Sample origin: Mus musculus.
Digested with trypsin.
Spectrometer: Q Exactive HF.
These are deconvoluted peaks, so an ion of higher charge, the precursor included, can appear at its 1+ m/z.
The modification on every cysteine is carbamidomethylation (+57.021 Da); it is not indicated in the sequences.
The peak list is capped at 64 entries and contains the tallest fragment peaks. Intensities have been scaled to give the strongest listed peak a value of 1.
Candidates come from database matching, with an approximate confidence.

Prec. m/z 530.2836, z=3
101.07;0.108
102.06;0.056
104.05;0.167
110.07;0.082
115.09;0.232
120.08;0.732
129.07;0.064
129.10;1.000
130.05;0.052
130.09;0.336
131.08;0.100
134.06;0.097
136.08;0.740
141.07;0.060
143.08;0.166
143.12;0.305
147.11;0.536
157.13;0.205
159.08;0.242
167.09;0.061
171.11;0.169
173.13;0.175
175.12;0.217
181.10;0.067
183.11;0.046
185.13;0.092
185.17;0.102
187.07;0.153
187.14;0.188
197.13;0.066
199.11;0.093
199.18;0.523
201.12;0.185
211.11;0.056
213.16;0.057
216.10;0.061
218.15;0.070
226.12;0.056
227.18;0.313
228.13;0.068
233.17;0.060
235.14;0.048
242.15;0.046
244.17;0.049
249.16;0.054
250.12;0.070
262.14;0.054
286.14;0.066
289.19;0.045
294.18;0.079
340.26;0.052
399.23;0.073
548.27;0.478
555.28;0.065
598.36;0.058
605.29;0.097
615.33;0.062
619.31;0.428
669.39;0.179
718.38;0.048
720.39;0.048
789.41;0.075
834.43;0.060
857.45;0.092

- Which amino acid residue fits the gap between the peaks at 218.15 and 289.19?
  The difference is 71.04, which corresponds to alanine (A), residue mass 71.04.

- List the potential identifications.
  1) KADIGIAMGIAGSDAAK (confidence 99%)

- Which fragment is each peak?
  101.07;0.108 none
102.06;0.056 none
104.05;0.167 Imm-M
110.07;0.082 none
115.09;0.232 none
120.08;0.732 none
129.07;0.064 none
129.10;1.000 y1-H2O
130.05;0.052 none
130.09;0.336 y1-NH3
131.08;0.100 none
134.06;0.097 none
136.08;0.740 none
141.07;0.060 none
143.08;0.166 none
143.12;0.305 none
147.11;0.536 y1
157.13;0.205 none
159.08;0.242 none
167.09;0.061 none
171.11;0.169 none
173.13;0.175 none
175.12;0.217 none
181.10;0.067 none
183.11;0.046 b2-NH3
185.13;0.092 none
185.17;0.102 none
187.07;0.153 none
187.14;0.188 none
197.13;0.066 none
199.11;0.093 none
199.18;0.523 none
201.12;0.185 y2-NH3
211.11;0.056 none
213.16;0.057 none
216.10;0.061 internal-AGS
218.15;0.070 y2
226.12;0.056 none
227.18;0.313 none
228.13;0.068 none
233.17;0.060 none
235.14;0.048 none
242.15;0.046 internal-GIA
244.17;0.049 none
249.16;0.054 none
250.12;0.070 none
262.14;0.054 none
286.14;0.066 internal-DIG
289.19;0.045 y3
294.18;0.079 none
340.26;0.052 none
399.23;0.073 internal-DIGI
548.27;0.478 y6
555.28;0.065 none
598.36;0.058 b6
605.29;0.097 none
615.33;0.062 none
619.31;0.428 y7
669.39;0.179 b7
718.38;0.048 none
720.39;0.048 none
789.41;0.075 y9
834.43;0.060 none
857.45;0.092 b9

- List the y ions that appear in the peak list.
  y1, y2, y3, y6, y7 and y9.

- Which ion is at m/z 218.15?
  That peak, m/z 218.15, is y2: the last 2 residues (AK), charge 1+.

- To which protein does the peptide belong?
  Potassium-transporting ATPase alpha chain 2 (Atp12a, Q9Z1W8), residues 738 to 754.